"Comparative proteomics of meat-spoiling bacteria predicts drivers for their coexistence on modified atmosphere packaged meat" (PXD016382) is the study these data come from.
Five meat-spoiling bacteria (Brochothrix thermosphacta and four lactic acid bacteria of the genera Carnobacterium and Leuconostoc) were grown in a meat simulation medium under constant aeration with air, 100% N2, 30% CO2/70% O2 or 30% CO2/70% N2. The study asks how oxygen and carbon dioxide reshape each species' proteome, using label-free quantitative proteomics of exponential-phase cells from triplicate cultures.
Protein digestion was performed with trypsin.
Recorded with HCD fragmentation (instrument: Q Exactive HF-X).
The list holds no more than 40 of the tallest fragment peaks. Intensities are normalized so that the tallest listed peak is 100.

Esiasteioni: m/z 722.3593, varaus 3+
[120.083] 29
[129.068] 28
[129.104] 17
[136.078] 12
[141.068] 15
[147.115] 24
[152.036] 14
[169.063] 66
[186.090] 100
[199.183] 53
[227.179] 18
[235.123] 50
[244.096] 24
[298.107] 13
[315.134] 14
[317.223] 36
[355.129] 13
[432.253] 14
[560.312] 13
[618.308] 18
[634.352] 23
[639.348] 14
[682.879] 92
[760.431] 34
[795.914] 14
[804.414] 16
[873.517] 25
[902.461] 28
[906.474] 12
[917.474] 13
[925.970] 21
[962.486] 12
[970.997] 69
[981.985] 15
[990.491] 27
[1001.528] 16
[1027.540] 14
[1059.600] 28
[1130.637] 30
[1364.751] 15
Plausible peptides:
  GQENEQDPHAWLSIQN(deam)GIK, 99%
Modified residues: deamidation on N16; Calculated monoisotopic mass: 2164.0185 Da; Precursor mass error: +17.3 ppm; Backbone bonds with an ion: 12 of 18; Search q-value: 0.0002; From protein: Metal ABC transporter substrate-binding protein (BTBSAS_40079, A0A1D2LM45); Position in protein: 139-157; Order taken from the database: G1-Q2, N4-D7, S13-I14, G17-I18
Peak assignments: 129.10: y1-H2O; 147.12: y1; 169.06: b2-NH3; 186.09: b2; 235.12: int. PH; 244.10: int. EN; 298.11: b3-NH3; 315.13: b3; 317.22: y3; 432.25: y4; 560.31: y5; 634.35: y11²⁺; 682.88: y12²⁺; 760.43: y7; 795.91: y14-NH3²⁺; 873.52: y8; 925.97: y16²⁺; 981.99: y17-NH3²⁺; 990.49: y17²⁺; 1059.60: y9; 1130.64: y10; 1364.75: y12